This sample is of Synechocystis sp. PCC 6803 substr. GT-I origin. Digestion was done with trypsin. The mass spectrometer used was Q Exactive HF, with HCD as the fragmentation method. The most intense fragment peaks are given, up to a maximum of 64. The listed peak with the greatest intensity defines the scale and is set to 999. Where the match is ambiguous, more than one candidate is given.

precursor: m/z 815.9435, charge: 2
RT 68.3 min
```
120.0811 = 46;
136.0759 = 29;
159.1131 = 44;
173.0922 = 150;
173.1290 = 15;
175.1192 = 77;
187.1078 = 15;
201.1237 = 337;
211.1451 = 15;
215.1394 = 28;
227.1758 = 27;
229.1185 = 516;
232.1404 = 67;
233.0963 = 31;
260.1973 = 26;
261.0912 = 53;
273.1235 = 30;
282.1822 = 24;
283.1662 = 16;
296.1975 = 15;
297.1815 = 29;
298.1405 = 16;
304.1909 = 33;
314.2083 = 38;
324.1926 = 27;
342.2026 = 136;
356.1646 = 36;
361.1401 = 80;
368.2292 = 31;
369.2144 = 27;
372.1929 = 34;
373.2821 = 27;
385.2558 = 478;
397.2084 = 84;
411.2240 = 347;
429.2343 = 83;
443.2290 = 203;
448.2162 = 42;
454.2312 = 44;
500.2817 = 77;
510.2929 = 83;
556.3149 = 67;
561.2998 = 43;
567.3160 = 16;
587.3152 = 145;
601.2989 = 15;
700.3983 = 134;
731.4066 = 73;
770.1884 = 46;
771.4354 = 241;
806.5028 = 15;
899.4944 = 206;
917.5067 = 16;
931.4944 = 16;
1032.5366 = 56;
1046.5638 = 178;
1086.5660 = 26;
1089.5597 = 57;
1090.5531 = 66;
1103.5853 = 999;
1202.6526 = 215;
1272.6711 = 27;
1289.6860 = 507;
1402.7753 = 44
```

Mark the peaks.
y1 (175.12) | y3 (385.26) | y4 (500.28) | y5 (587.32) | y6 (700.40) | y7 (771.44) | y8 (899.49) | y9 (1046.56) | y10 (1103.59) | y11 (1202.65) | y12 (1289.69) | y13 (1402.78) | b2 (229.12) | b3 (342.20) | b4 (429.23) | b9 (931.49) | y3-NH3 (368.23) | y10-NH3 (1086.57) | b3-H2O (324.19) | b4-H2O (411.22) | b5-H2O (510.29) | b6-H2O (567.32) | a2 (201.12) | a3 (314.21) | SV-CO internal (159.11) | SV internal (187.11) | PI internal (211.15) | LI internal (227.18) | imm. F (120.08)

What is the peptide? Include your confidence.
DLISVGFQALSDPIR, probability 99%

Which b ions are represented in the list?
b2, b3, b4 and b9.